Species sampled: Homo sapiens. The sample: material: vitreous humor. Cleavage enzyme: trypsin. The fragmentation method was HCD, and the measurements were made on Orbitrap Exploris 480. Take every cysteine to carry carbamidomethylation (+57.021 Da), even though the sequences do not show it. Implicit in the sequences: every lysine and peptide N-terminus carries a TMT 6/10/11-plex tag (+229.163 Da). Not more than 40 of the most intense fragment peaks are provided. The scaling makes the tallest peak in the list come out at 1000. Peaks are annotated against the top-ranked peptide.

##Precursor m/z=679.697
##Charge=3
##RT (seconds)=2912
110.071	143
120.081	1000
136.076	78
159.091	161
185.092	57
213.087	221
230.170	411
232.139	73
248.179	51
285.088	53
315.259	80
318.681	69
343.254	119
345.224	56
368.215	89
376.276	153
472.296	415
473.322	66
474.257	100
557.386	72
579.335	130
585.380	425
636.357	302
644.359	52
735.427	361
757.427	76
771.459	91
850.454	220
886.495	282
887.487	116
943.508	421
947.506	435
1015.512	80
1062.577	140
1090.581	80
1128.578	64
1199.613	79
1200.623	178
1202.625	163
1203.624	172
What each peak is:
H immonium	110.071
F immonium	120.081
W immonium	159.091
internal PD-CO	185.092
internal PD	213.087
intact tag	230.170
y2	232.139
a1	315.259
y6++	318.681
b1	343.254
y3	345.224
y7++	368.215
b2	472.296
y9++	474.257
a3	557.386
y5	579.335
b3	585.380
y6	636.357
y7	735.427
b4	771.459
y8	850.454
b6	943.508
y9	947.506
a7	1062.577
b7	1090.581
Ranked matches:
- LEIWDGFPDVGPHIGR	99%
Elemental formula: C92[13C]4H142N23[15N]O25
Calculated monoisotopic mass: 2036.0683 Da
Intensity explained: 77%
Cleavages seen: 12 of 15
From protein: Neuropilin-1 (NRP1, O14786)
Organism: Homo sapiens
Observed mass: 2036.069 Da
Stretches of unproven order: D5-G6, P12-H13, G15-R16